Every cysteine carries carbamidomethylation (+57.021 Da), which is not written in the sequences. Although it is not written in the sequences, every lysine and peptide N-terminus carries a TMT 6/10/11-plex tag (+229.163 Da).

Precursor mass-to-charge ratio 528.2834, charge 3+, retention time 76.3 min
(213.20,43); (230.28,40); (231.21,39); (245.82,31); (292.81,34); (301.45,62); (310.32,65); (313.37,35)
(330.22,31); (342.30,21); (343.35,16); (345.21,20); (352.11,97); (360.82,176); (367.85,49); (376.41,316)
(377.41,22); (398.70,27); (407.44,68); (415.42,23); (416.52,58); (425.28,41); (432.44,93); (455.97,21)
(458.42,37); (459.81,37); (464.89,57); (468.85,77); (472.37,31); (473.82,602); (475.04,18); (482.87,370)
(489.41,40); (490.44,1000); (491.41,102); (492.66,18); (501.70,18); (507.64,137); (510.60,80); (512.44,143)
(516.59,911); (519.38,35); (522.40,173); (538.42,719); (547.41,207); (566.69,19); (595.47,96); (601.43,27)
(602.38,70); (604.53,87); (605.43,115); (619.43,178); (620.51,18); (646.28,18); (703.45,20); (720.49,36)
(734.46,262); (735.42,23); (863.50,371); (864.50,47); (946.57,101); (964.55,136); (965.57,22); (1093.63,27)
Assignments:
376.41: y1+ +K
490.44: y2+ +N
245.82: y2++
619.43: y3+ +E
310.32: y3++
720.49: y4+ +T
360.82: y4++
425.28: y5++ +E
458.42: b2+ +LD
605.43: b3+ +F
734.46: b4+ +E
367.85: b4++
863.50: b5+ +E
432.44: b5++
964.55: b6+ +T
482.87: b6++
1093.63: b7+ +E
547.41: b7++
604.53: b8++ +N
472.37: y2-H2O+
601.43: y3-H2O+
602.38: y3-NH3+
946.57: b6-H2O+
473.82: b6-H2O++
538.42: b7-H2O++
595.47: b8-H2O++
522.40: prec-H2O+++
377.41: y1+ isotope
491.41: y2+ isotope
620.51: y3+ isotope
735.42: b4+ isotope
864.50: b5+ isotope
965.57: b6+ isotope
Proposed peptides:
- LDFEETENK (almost certain)
Modified residues: only the fixed ones
Calculated mass: 1581.8292 Da
Mass error: -0.5 ppm
Intensity explained: 71%
Backbone bonds with an ion: 7 of 8
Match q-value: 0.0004
Protein: Bromodomain-containing protein 8 (BRD8, Q9H0E9)
Residues: 485-493
Organism: Homo sapiens
Observed mass: 1581.828 Da
Order taken from the database: L1-D2

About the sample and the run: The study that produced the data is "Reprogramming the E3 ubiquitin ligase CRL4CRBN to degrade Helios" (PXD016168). The sample was taken from Homo sapiens. Digestion of the proteins employed trypsin. MS2 spectra: CID, acquired on Orbitrap Fusion Lumos. Fragment masses are of low resolution, good to about 0.5 m/z.